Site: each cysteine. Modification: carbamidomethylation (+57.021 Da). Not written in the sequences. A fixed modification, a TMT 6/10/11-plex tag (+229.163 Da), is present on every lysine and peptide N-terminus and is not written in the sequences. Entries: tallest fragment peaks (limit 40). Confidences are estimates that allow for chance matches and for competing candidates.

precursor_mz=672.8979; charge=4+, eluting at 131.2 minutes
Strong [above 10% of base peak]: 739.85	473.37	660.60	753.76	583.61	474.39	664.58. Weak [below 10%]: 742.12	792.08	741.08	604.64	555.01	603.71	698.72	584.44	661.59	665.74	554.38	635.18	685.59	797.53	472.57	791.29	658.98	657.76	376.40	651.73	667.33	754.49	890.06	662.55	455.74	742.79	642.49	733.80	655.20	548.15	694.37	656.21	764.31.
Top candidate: IAPASQIDSAWIVYNKPK 99%
Mods: only the fixed ones
Calculated monoisotopic mass: 2687.5619 Da
Share of listed intensity explained: 28%
Source protein: Anaphase-promoting complex subunit 1 (ANAPC1, Q9H1A4)
Position in protein: 1147-1164
Organism: Homo sapiens
Observed mass: 2687.562 Da
Stretches of unproven order: I1-Q6, D8-W11, V13-K16
Peak identities: 473.37 is y2 | 660.60 is y7++ | 583.61 is b10-H2O++ | 474.39 is y2 isotope | 742.12 is b12++ | 797.53 is b6 | 376.40 is y1 | 890.06 is y11++

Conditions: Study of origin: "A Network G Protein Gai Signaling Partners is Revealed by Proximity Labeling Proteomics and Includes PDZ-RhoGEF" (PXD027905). Sample source (organism): Homo sapiens. enzyme=trypsin. Acquisition: CID on Orbitrap Fusion. Fragment masses are of low resolution, good to about 0.5 m/z.